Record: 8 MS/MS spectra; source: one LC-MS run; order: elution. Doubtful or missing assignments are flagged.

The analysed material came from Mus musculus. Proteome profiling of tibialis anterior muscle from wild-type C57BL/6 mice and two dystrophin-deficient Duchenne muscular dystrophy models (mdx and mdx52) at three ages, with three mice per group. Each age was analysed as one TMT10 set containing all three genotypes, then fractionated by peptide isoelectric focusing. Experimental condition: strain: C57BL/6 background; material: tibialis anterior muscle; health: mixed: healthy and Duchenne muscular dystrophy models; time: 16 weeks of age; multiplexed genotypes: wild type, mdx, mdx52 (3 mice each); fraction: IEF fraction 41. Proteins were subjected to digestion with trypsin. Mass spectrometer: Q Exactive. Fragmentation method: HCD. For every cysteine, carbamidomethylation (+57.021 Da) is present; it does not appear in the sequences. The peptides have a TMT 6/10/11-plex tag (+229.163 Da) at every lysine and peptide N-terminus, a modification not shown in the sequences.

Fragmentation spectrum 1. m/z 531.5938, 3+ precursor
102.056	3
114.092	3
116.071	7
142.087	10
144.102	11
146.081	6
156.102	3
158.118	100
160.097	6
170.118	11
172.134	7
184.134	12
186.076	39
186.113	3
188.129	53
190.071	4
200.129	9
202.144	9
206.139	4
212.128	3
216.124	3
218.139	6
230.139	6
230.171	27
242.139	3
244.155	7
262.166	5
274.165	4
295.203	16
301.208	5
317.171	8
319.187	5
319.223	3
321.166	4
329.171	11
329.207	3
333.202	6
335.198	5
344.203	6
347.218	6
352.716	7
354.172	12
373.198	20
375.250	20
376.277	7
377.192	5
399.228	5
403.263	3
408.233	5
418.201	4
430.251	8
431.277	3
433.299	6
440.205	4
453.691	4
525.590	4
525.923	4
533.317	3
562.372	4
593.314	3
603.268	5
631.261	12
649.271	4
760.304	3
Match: AEYEEDRGK and a calcium ion in place of two protons (+37.947 Da), position not fixed by the fragments
Match confidence: tentative
Fragment annotation: y1 (376.277) | y2 (433.299) | y3^2+ (295.203) | y4^2+ (352.716) | b1 (301.208) | b3 (631.261) | b4 (760.304) | y4-NH3^2+ (344.203) | y5-H2O^2+ (408.233) | a2 (440.205) | a3 (603.268) | p-H2O^3+ (525.590) | p-NH3^3+ (525.923) | immonium E (102.056) | cleaved tag (230.171)

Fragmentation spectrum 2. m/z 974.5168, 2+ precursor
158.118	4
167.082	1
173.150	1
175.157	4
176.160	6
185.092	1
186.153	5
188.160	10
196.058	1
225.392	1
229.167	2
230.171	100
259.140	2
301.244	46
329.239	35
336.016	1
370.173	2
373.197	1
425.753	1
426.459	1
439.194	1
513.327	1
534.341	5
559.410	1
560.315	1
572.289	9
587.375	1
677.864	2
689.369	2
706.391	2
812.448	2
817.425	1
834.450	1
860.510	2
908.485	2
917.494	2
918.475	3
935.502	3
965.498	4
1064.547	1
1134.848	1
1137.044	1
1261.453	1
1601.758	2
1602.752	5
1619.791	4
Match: VPSGQNAETQKTDN via the M+1 peak
Match confidence: confident
Fragment annotation: y4 (706.391) | y5 (834.450) | y6 (935.502) | y7 (1064.547) | b1 (329.239) | b3 (513.327) | b6 (812.448) | y4-NH3 (689.369) | y5-NH3 (817.425) | y6-H2O (917.494) | y6-NH3 (918.475) | y13-NH3 (1601.758) | a1 (301.244) | p-NH3^2+ (965.498) | internal PSGQ (370.173) | internal TQK (587.375) | cleaved tag (230.171) | y13-NH3 M+1 (1602.752)

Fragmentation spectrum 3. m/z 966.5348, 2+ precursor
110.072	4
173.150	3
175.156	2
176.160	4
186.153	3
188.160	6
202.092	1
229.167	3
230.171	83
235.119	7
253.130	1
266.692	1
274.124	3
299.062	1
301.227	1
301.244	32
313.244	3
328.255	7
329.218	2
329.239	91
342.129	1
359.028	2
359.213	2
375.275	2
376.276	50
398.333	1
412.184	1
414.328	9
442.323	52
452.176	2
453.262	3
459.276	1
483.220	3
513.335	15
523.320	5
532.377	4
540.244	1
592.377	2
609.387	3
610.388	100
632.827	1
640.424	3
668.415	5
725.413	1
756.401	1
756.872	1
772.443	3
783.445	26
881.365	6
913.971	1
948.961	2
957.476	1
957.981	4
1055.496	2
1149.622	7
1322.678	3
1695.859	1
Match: VIPEN[+0.9840]GPAAQDPHK
Match confidence: confident
Fragment annotation: y1 (376.276) | y2 (513.335) | y3 (610.388) | y4 (725.413) | y9 (1149.622) | y10^2+ (632.827) | b1 (329.239) | b2 (442.323) | b4 (668.415) | b5 (783.445) | b11 (1322.678) | y3-H2O (592.377) | a1 (301.244) | a2 (414.328) | a4 (640.424) | internal PH (235.119) | internal PEN[+0.9840] (342.129) | internal AQDP (412.184) | internal PAAQD (483.220) | immonium H (110.072) | cleaved tag (230.171)

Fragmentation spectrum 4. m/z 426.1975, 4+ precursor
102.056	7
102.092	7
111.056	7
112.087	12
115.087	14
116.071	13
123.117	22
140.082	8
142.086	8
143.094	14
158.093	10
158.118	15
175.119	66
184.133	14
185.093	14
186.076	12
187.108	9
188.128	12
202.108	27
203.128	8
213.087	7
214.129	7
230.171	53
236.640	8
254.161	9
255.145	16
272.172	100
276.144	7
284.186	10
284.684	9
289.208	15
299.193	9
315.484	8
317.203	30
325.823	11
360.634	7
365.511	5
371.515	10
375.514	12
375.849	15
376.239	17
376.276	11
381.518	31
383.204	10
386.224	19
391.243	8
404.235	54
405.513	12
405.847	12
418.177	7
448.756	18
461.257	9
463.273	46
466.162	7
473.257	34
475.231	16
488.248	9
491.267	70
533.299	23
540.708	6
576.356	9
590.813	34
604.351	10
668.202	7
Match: SSSLLSCPDSEPR with a potassium ion in place of a proton (+37.956 Da) (unlocalised)
Match confidence: fairly confident
Fragment annotation: y1 (175.119) | y2 (272.172) | y4 (488.248) | b1 (317.203) | b2 (404.235) | b3 (491.267) | b4 (604.351) | y1-NH3 (158.093) | y2-H2O (254.161) | y2-NH3 (255.145) | y3-H2O (383.204) | y9-H2O^2+ (540.708) | b2-H2O (386.224) | b3-H2O (473.257) | a1 (289.208) | a2 (376.239) | a3 (463.273) | a4 (576.356) | immonium E (102.056) | immonium R-NH3 (112.087) | cleaved tag (230.171)

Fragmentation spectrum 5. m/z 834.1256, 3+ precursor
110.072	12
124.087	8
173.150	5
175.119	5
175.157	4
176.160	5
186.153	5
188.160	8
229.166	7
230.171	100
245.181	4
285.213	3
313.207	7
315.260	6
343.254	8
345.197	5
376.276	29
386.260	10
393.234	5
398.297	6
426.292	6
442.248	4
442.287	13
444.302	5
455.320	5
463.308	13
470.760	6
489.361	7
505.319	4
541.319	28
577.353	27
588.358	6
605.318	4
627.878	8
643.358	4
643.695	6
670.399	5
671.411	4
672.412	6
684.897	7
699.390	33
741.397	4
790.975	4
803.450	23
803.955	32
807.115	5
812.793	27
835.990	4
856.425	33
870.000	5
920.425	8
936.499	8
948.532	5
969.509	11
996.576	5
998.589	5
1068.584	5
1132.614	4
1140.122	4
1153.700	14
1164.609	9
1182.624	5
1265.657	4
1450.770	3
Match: M[+15.9949]LDAEDIVNTPKPD[-18.0106]EK
Match confidence: fairly confident
Fragment annotation: y1 (376.276) | y2 (505.319) | y4 (699.390) | y6 (1153.700) | y6^2+ (577.353) | y7^2+ (627.878) | y8^2+ (684.897) | y10^2+ (790.975) | y13^2+ (948.532) | b3 (605.318) | b6 (920.425) | b2-CH4SO (426.292) | b3-CH4SO (541.319) | b5-CH4SO (741.397) | b6-CH4SO (856.425) | b7-CH4SO (969.509) | b8-CH4SO (1068.584) | b9-CH4SO (1182.624) | p-CH4SO^3+ (812.793) | cleaved tag (230.171)

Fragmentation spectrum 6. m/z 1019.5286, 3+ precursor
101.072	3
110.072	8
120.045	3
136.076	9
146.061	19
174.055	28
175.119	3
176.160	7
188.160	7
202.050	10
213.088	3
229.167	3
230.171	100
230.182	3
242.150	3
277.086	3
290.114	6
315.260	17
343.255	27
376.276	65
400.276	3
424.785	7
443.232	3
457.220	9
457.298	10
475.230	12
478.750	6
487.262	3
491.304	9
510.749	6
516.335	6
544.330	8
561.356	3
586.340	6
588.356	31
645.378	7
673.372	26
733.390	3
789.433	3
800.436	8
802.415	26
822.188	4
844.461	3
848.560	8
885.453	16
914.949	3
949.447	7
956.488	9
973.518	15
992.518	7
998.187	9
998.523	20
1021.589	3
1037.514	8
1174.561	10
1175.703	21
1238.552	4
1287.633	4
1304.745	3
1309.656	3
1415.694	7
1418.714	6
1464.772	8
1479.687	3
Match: IGGSEEM[+15.9949]AW[+31.9898]LQICEPTEKDK
Match confidence: fairly confident
Fragment annotation: y1 (376.276) | y2 (491.304) | y3 (848.560) | y3^2+ (424.785) | y6 (1175.703) | y6^2+ (588.356) | y7 (1304.745) | y8 (1464.772) | y9^2+ (789.433) | b1 (343.255) | b2 (400.276) | b3 (457.298) | b4 (544.330) | b5 (673.372) | b6 (802.415) | b7 (949.447) | b9 (1238.552) | b11 (1479.687) | y10-H2O^2+ (844.461) | b7-CH4SO (885.453) | b8-CH4SO (956.488) | b9-CH4SO (1174.561) | b10-CH4SO (1287.633) | b11-CH4SO (1415.694) | a1 (315.260) | a4 (516.335) | a5 (645.378) | p-CH4SO^3+ (998.187) | internal LQ (242.150) | internal EM[+15.9949] (277.086) | internal AW[+31.9898] (290.114) | internal PTEKD (800.436) | immonium Q (101.072) | cleaved tag (230.171) | p-CH4SO^3+ M+1 (998.523)

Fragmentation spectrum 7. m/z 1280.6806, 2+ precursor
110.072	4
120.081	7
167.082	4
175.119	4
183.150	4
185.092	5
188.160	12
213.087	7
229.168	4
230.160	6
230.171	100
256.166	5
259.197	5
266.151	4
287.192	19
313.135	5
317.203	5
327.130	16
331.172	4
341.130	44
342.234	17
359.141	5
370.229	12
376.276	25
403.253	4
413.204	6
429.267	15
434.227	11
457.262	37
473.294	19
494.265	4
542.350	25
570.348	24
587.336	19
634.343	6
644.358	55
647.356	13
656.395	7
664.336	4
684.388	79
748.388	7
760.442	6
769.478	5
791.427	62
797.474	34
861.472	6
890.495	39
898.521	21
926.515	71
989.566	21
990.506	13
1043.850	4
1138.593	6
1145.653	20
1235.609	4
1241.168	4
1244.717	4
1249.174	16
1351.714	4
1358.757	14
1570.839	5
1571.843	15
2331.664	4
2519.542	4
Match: GM[+15.9949]SLNLEPDNVGVVVFGND[-18.0106]K
Match confidence: fairly confident
Fragment annotation: y1 (376.276) | y2 (473.294) | y3 (587.336) | y4 (644.358) | y5 (791.427) | y6 (890.495) | y7 (989.566) | y9 (1145.653) | y10 (1244.717) | y11 (1358.757) | y13 (1570.839) | b1 (287.192) | b2 (434.227) | b4 (634.343) | b5 (748.388) | b6 (861.472) | b7 (990.506) | b2-CH4SO (370.229) | b3-CH4SO (457.262) | b4-CH4SO (570.348) | b5-CH4SO (684.388) | b6-CH4SO (797.474) | b7-CH4SO (926.515) | b9-CH4SO (1138.593) | b11-CH4SO (1351.714) | a1 (259.197) | internal VGV (256.166) | internal PDN (327.130) | immonium F (120.081) | cleaved tag (230.171)

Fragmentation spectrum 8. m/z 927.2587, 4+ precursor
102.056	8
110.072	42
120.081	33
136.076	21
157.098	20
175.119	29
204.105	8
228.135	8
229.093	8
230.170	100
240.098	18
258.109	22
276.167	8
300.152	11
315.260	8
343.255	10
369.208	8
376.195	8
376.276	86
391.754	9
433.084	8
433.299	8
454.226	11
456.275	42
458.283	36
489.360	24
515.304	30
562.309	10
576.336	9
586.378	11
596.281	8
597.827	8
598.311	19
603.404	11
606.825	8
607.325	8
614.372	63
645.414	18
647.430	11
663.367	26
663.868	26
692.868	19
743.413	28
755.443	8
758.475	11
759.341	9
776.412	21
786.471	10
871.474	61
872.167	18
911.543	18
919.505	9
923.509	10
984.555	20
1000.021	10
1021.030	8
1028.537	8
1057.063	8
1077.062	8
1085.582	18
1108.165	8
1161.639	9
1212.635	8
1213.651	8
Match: IDGVEQLNNILVIGM[+31.9898]TNRPDLIDEALLRPGR
Match confidence: doubtful
Fragment annotation: y1 (175.119) | y7^2+ (391.754) | y8 (911.543) | y8^2+ (456.275) | y17^2+ (1000.021) | y18^2+ (1028.537) | b1 (343.255) | b2 (458.283) | b3 (515.304) | b4 (614.372) | b5 (743.413) | b6 (871.474) | b7 (984.555) | b9 (1212.635) | a1 (315.260) | a4 (586.378) | immonium E (102.056) | cleaved tag (230.170)